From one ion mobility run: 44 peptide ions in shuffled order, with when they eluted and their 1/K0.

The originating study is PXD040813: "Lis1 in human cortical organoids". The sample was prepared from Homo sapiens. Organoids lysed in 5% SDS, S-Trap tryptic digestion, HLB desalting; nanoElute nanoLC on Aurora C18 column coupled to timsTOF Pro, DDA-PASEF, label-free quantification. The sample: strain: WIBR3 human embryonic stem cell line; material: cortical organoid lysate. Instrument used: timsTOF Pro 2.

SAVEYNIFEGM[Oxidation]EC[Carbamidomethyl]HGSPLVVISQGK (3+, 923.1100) RT 63.8 min; 1/K0 = 0.960
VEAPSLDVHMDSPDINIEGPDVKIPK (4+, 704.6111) RT 63.4 min; 1/K0 = 0.945
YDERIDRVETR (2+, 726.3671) RT 14.8 min; 1/K0 = 0.954
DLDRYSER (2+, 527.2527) RT 9.6 min; 1/K0 = 0.843
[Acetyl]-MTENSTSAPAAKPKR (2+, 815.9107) RT 11.8 min; 1/K0 = 1.046
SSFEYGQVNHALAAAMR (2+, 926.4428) RT 51.2 min; 1/K0 = 1.128
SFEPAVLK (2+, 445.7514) RT 34.9 min; 1/K0 = 0.760
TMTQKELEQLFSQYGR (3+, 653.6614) RT 61.8 min; 1/K0 = 0.869
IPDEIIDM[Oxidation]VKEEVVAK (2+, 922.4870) RT 60.1 min; 1/K0 = 1.167
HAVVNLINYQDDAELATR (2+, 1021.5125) RT 53.3 min; 1/K0 = 1.163
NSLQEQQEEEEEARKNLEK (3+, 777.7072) RT 25.4 min; 1/K0 = 0.943
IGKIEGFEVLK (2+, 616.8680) RT 45.9 min; 1/K0 = 0.930
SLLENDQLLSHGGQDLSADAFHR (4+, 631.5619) RT 56.0 min; 1/K0 = 0.873
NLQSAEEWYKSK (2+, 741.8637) RT 30.2 min; 1/K0 = 1.007
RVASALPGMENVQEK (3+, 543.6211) RT 30.4 min; 1/K0 = 0.865
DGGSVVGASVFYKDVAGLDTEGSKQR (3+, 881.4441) RT 58.1 min; 1/K0 = 1.075
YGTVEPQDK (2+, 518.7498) RT 9.8 min; 1/K0 = 0.835
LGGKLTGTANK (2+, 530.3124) RT 7.1 min; 1/K0 = 0.833
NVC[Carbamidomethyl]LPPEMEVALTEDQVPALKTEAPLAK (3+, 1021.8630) RT 75.7 min; 1/K0 = 1.009
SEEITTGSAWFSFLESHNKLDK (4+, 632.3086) RT 67.0 min; 1/K0 = 0.851
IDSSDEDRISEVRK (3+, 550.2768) RT 16.4 min; 1/K0 = 0.808
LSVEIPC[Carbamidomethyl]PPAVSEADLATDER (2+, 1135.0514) RT 66.8 min; 1/K0 = 1.203
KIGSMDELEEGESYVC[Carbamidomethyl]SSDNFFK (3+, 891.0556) RT 66.1 min; 1/K0 = 0.937
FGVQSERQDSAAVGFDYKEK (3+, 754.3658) RT 34.9 min; 1/K0 = 0.981
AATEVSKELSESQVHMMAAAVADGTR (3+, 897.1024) RT 53.5 min; 1/K0 = 1.009
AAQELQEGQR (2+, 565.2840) RT 7.4 min; 1/K0 = 0.832
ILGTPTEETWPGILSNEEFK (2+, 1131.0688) RT 74.9 min; 1/K0 = 1.178
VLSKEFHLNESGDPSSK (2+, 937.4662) RT 26.6 min; 1/K0 = 1.097
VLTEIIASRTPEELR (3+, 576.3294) RT 49.9 min; 1/K0 = 0.821
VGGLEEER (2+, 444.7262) RT 10.9 min; 1/K0 = 0.760
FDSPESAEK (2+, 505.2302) RT 12.1 min; 1/K0 = 0.803
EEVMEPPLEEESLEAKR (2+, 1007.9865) RT 45.8 min; 1/K0 = 1.111
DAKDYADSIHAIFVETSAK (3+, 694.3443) RT 59.2 min; 1/K0 = 0.896
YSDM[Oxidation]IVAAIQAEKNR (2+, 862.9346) RT 40.4 min; 1/K0 = 1.132
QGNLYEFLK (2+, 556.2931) RT 51.5 min; 1/K0 = 0.860
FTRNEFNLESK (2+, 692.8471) RT 26.3 min; 1/K0 = 0.957
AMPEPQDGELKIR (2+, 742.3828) RT 34.1 min; 1/K0 = 1.001
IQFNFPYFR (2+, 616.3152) RT 70.0 min; 1/K0 = 0.880
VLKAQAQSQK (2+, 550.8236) RT 2.7 min; 1/K0 = 0.871
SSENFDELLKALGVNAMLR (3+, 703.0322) RT 93.4 min; 1/K0 = 0.842
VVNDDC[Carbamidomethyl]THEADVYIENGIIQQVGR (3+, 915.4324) RT 58.8 min; 1/K0 = 1.049
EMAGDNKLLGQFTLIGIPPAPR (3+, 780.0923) RT 76.8 min; 1/K0 = 0.992
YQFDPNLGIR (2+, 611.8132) RT 51.3 min; 1/K0 = 0.875
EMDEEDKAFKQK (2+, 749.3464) RT 10.7 min; 1/K0 = 0.964